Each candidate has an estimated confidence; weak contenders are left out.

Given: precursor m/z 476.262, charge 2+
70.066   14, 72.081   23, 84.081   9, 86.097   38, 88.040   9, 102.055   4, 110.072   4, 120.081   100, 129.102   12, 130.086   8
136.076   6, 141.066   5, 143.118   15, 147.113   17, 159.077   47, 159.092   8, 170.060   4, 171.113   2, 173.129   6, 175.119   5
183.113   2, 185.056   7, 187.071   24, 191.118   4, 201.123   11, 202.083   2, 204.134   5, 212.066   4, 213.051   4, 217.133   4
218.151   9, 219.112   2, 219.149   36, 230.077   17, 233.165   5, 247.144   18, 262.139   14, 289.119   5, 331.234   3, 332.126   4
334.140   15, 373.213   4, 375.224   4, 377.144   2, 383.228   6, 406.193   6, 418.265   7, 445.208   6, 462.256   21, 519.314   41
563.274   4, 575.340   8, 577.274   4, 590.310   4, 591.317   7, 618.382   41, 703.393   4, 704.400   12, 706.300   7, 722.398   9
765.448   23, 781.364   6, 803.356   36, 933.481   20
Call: DAFVTSLAK (confident, 99%)
Formula: C43H70N10O14
Calculated mass: 950.5073 Da
Share of listed intensity explained: 62%
Bonds covered: 7 of 8
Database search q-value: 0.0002
Precursor neutral mass: 950.509 Da
Residues the ladder does not order: D1-A2
Annotated peaks:
70.066   14 <?>, 72.081   23 <V immonium>, 84.081   9 <K-NH3 immonium>, 86.097   38 <L/I immonium>, 88.040   9 <a1>, 102.055   4 <?>, 110.072   4 <?>, 120.081   100 <F immonium>, 129.102   12 <y1-H2O>, 130.086   8 <y1-NH3>
136.076   6 <?>, 141.066   5 <?>, 143.118   15 <?>, 147.113   17 <y1>, 159.077   47 <a2>, 159.092   8 <?>, 170.060   4 <?>, 171.113   2 <?>, 173.129   6 <?>, 175.119   5 <?>
183.113   2 <?>, 185.056   7 <?>, 187.071   24 <b2>, 191.118   4 <int(AF-CO)>, 201.123   11 <y2-NH3>, 202.083   2 <?>, 204.134   5 <?>, 212.066   4 <?>, 213.051   4 <?>, 217.133   4 <?>
218.151   9 <y2>, 219.112   2 <int(AF)>, 219.149   36 <int(FV-CO)>, 230.077   17 <?>, 233.165   5 <?>, 247.144   18 <int(FV)>, 262.139   14 <?>, 289.119   5 <?>, 331.234   3 <y3>, 332.126   4 <?>
334.140   15 <b3>, 373.213   4 <?>, 375.224   4 <?>, 377.144   2 <?>, 383.228   6 <y7 2+>, 406.193   6 <?>, 418.265   7 <y4>, 445.208   6 <?>, 462.256   21 <?>, 519.314   41 <y5>
563.274   4 <?>, 575.340   8 <?>, 577.274   4 <?>, 590.310   4 <?>, 591.317   7 <?>, 618.382   41 <y6>, 703.393   4 <?>, 704.400   12 <?>, 706.300   7 <?>, 722.398   9 <?>
765.448   23 <y7>, 781.364   6 <?>, 803.356   36 <?>, 933.481   20 <?>

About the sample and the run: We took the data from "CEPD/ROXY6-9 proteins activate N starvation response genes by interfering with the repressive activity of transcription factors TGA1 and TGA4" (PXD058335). The sample analysed here came from Arabidopsis thaliana. Recorded for this sample: strain: Col-0; material: root; treatment: biotin 150 µM, 1 h; extract: streptavidin pull-down of biotinylated proteins. Enzyme used for proteolysis: trypsin. The data come from Q Exactive HF. Peaks come from MaxQuant's processed lists, in which most multiply charged fragments are given as 1+.